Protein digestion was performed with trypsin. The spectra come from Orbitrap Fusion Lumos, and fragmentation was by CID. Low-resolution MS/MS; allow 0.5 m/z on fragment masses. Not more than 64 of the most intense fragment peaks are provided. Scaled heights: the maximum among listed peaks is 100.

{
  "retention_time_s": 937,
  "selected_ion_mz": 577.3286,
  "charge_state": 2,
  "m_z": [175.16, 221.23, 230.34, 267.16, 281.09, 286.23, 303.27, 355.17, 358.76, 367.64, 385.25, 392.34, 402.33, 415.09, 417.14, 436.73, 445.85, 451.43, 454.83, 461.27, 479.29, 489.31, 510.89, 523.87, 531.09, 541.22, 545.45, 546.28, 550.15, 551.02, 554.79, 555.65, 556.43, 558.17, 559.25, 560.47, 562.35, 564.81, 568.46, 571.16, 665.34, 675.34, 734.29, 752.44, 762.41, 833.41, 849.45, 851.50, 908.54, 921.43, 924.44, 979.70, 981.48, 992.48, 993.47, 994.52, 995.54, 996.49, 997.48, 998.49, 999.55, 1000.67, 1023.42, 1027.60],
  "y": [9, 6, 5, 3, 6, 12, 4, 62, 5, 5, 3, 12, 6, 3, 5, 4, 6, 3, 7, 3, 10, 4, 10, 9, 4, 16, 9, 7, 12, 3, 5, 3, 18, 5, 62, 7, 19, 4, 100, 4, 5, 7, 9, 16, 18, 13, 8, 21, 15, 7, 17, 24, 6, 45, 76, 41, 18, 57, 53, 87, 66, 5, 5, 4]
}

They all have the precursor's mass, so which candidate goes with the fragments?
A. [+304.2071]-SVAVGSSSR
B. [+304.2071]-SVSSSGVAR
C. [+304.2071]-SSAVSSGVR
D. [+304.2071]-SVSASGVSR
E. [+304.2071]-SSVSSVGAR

The answer is E. Match counts for b and y ions: 5 for A, 9 for B, 7 for C, 4 for D and 13 for E.

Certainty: 99%
Interpreted peaks: 175.16 = y1; 286.23 = y3-NH3; 303.27 = y3; 385.25 = y4-NH3; 392.34 = b1; 402.33 = y4; 451.43 = a2; 461.27 = b2-H2O; 479.29 = b2; 489.31 = y5; 568.46 = prec-H2O^2; 665.34 = b4; 675.34 = y7; 752.44 = b5; 762.41 = y8; 833.41 = b6-H2O; 851.50 = b6; 908.54 = b7; 979.70 = b8